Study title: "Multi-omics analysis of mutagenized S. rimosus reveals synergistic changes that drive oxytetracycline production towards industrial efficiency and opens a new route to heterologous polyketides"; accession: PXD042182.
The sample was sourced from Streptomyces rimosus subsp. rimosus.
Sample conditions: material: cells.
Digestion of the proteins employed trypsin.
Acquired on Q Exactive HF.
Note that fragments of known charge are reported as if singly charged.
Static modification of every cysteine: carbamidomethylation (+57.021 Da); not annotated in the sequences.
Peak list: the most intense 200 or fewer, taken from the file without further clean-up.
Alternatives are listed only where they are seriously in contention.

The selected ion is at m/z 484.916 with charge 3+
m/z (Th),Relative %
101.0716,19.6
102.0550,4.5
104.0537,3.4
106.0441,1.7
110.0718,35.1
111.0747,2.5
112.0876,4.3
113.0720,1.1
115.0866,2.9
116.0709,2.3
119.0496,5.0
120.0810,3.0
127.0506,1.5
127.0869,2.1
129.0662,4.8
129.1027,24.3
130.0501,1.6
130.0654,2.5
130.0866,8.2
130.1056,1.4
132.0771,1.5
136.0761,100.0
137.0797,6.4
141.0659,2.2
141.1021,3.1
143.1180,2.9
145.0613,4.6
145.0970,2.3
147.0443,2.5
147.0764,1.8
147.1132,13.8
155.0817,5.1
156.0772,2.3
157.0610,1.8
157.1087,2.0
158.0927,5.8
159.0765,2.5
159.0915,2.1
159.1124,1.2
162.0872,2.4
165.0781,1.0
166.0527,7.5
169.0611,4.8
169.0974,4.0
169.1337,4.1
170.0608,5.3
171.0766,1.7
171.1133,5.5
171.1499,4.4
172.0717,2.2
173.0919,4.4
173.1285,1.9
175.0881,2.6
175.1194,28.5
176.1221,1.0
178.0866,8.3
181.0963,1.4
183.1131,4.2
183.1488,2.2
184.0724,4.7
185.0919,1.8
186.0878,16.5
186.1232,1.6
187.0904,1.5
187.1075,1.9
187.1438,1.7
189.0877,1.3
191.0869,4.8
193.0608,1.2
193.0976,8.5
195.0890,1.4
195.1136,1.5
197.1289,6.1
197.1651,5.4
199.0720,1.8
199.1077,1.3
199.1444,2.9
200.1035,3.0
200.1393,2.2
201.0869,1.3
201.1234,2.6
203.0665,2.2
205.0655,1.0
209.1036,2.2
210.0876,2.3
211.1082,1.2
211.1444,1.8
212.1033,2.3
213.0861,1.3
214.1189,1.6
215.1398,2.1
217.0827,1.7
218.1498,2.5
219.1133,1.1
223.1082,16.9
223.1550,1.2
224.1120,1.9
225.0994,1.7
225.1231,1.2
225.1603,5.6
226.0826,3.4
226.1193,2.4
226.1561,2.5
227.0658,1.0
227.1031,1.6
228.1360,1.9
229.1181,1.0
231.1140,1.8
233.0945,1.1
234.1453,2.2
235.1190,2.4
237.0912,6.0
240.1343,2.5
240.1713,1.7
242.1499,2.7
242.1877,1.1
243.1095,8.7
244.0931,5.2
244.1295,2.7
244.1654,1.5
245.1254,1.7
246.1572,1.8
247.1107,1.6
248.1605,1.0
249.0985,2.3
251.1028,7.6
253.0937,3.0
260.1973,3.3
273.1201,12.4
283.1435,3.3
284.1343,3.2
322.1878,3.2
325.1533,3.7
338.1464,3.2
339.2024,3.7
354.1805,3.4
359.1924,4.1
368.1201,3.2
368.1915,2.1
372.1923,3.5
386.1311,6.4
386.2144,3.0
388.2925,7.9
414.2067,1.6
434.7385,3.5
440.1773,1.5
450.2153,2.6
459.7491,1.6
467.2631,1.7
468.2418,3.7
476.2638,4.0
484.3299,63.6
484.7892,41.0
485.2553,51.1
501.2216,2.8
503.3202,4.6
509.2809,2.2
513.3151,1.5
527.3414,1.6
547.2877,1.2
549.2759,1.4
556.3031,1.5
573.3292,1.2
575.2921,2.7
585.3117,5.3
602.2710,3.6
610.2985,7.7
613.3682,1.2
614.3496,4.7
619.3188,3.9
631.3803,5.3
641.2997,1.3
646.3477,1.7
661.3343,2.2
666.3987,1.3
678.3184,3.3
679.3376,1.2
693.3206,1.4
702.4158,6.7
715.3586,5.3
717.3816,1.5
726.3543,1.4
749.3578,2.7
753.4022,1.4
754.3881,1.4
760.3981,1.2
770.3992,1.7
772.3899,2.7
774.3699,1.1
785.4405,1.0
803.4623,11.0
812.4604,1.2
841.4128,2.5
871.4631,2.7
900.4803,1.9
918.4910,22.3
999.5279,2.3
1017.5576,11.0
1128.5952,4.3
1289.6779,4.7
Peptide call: YSGQVDTAQDKLK
Confidence in the match: 0.99
Alternative assignments: none
PTMs: none; Explained intensity: 31%; Bond coverage: 11 of 12; Species: Streptomyces rimosus; Observed mass: 1451.726 Da; Order taken from the database: G3-Q4
Fragment matches:
ion	m/z
y1	147.11
y2	260.20
y3	388.29
y4	503.32
y5	631.38
y6	702.42
y7	803.46
y8	918.49
y8^2	459.75
y9	1017.56
y9^2	509.28
y12	1289.68
b2	251.10
y1-H2O	129.10
y1-NH3	130.09
y2-H2O	242.19
y5-H2O	613.37
y5-NH3	614.35
y8-H2O	900.48
y10-NH3	1128.60
b2-H2O	233.09
a2	223.11
internal-SGQ	273.12
Imm-Q	101.07
Imm-Y	136.08
Imm-Y+i	137.08
a2+i	224.11